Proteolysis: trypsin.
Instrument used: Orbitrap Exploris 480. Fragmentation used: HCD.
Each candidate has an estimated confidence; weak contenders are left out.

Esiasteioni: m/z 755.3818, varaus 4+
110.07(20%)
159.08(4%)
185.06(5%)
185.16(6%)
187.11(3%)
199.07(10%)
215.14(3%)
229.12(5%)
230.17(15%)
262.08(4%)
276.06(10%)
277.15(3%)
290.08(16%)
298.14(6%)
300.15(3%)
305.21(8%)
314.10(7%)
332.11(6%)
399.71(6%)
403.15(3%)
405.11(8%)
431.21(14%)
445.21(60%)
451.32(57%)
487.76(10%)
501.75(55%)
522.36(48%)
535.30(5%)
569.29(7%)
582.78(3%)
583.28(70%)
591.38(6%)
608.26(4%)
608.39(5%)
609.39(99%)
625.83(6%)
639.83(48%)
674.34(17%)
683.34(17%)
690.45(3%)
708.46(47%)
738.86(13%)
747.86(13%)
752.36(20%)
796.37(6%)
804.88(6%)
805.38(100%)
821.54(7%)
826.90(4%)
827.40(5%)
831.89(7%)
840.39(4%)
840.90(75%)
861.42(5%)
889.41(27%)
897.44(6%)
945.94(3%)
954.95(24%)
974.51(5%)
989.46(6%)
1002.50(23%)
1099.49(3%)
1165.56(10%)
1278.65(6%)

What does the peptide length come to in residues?
The peptide has 21 residues.

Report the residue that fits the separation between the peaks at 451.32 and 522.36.
The step is 71.04; alanine (A) has residue mass 71.04 and matches it.

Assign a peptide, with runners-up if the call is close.
  [+304.2071]-TEGC[+57.0215]HIYLSEDALDC[+57.0215]EIVSAK[+304.2071] [99%]

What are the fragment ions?
immonium H = 110.07, internal SA = 159.08, internal VS = 187.11, internal LD = 229.12, internal C[+57.0215]E-CO = 262.08, internal DC[+57.0215] = 276.06, internal IY = 277.15, internal C[+57.0215]E = 290.08, internal DAL = 300.15, tag ion = 305.21, internal SED-H2O = 314.10, internal SED = 332.11, internal SEDA = 403.15, internal DC[+57.0215]E = 405.11, b5++ = 445.21, y1 = 451.32, b6++ = 501.75, y2 = 522.36, b2 = 535.30, b7++ = 583.28, y3-H2O = 591.38, y3 = 609.39, b8++ = 639.83, b9-H2O++ = 674.34, b9++ = 683.34, y4-H2O = 690.45, y4 = 708.46, b10-H2O++ = 738.86, b10++ = 747.86, b4 = 752.36, b11-H2O++ = 796.37, b11++ = 805.38, y5 = 821.54, b12-H2O++ = 831.89, b12++ = 840.90, a5 = 861.42, b5 = 889.41, b13++ = 897.44, b14-H2O++ = 945.94, b14++ = 954.95, a6 = 974.51, b6 = 1002.50, b16++ = 1099.49, b7 = 1165.56, b8 = 1278.65

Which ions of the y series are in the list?
y1, y2, y3, y4 and y5.